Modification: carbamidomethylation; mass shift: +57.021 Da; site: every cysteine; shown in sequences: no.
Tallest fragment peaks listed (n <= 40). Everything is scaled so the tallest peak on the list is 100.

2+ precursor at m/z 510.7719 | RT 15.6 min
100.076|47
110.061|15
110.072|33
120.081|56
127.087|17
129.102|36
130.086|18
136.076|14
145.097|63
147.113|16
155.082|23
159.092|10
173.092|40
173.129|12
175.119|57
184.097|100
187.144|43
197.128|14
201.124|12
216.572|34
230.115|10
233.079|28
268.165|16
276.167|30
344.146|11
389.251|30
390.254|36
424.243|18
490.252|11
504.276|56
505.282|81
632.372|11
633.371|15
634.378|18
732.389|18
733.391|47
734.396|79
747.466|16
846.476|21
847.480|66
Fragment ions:
120.081  imm F
129.102  y1-H2O
130.086  y1-NH3
147.113  y1
490.252  y3
Putative IDs: {"QAFALK[Succinyl]DK": 0.90}
Monoisotopic mass: 1019.5288 Da | Mass error: +0.5 ppm | Share of listed intensity explained: 11% | Backbone bonds with an ion: 2 of 7 | Protein's organism: Mus musculus | Precursor neutral mass: 1019.529 Da | Order not fixed by the main ion series: Q1-L5, K6-D7

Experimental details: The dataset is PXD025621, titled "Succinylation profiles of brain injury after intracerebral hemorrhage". Organism of origin: Mus musculus. The study asks how lysine succinylation of brain proteins changes after intracerebral hemorrhage in mice. Hemorrhage was induced by collagenase injection into the left striatum, with saline-injected sham controls. Brain tissue was taken 3 days later for label-free quantitative succinylproteomics, with three biological replicates per group. Sample conditions: strain: C57BL/6; material: brain tissue; treatment: sham (saline injection); time: 3 days after surgery; extract: succinyllysine-enriched peptides. Proteolysis was carried out with trypsin. Recorded with HCD fragmentation (instrument: Q Exactive HF).